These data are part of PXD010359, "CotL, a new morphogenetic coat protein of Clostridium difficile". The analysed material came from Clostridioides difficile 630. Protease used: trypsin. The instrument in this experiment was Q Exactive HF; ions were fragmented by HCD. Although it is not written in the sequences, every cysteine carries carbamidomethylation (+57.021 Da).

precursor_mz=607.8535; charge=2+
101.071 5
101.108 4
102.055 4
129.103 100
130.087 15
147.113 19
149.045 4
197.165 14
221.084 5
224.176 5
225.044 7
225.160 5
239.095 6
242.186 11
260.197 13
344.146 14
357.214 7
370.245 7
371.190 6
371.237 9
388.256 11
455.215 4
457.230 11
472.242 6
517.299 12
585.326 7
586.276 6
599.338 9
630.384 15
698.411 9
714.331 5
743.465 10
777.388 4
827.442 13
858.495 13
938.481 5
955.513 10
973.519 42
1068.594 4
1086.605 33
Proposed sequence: KLDDILEQLK
Estimated confidence: near certain, 99%
Next best: none
PTMs: none
Monoisotopic mass: 1213.6918 Da
Precursor mass error: +0.5 ppm
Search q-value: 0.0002
Species: Clostridioides difficile
Precursor neutral mass: 1213.692 Da
Stretches of unproven order: none
Assignments:
129.10  y1-H2O
973.52  y8
1086.61  y9
147.11  y1
630.38  y5
130.09  y1-NH3
344.15  int(LDD)
858.50  y7
260.20  y2
517.30  y4
242.19  b2
457.23  int(LDDI)
388.26  y3
743.47  y6
955.51  b8
698.41  b6
599.34  precursor-NH3^2
585.33  b5
370.25  y3-H2O
357.21  b3
371.19  int(LEQ)
472.24  b4
224.18  b2-H2O
225.16  b2-NH3
938.48  b8-NH3
101.07  imm(Q)
101.11  a1
455.22  b4-NH3
1068.59  b9
102.06  imm(E)